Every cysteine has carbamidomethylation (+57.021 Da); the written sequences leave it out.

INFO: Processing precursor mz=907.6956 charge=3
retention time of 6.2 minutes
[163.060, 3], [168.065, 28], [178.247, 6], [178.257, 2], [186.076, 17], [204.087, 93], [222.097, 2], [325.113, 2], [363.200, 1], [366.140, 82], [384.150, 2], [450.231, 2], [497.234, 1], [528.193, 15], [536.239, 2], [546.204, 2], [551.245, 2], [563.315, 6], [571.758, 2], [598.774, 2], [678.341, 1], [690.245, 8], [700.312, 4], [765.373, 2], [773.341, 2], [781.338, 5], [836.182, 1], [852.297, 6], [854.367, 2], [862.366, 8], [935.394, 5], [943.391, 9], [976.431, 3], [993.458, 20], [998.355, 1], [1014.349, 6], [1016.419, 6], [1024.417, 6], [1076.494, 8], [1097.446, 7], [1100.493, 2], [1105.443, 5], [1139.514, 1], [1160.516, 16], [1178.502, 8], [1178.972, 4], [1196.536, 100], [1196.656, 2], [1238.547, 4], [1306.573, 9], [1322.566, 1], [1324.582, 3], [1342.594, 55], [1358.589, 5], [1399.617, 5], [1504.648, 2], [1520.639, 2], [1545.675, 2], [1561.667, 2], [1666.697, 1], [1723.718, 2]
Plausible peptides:
1. N(HexNAc3Hex6Fuc1)NSDISSTR (90%)
Mods: an N-glycan of composition HexNAc3Hex6Fuc1 on N1
Molecular formula: C103H173N17O67
Precursor error: -0.1 ppm
Protein's organism: Homo sapiens
Neutral mass: 2720.065 Da
Residues the ladder does not order: S7-R9
Matched peaks:
  168.07 oxonium HexNAc-2H2O
  186.08 oxonium HexNAc-H2O
  204.09 oxonium HexNAc
  363.20 y3
  366.14 oxonium HexHexNAc
  450.23 y4
  497.23 Y0^2
  528.19 oxonium Hex2HexNAc
  563.32 y5
  598.77 Y1^2
  678.34 y6
  700.31 Y2^2
  765.37 y7
  773.34 Y2+Fuc^2
  781.34 Y3^2
  862.37 Y4^2
  943.39 Y5^2
  993.46 Y0
  1196.54 Y1
  1342.59 Y1+Fuc
  1399.62 Y2
  1545.68 Y2+Fuc
  1561.67 Y3
  1723.72 Y4

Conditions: Sample: Homo sapiens. Recorded for this sample: material: blood plasma IgG; clinical group: healthy control. Cleaved with trypsin. The instrument in this experiment was Orbitrap Fusion Lumos; ions were fragmented by HCD.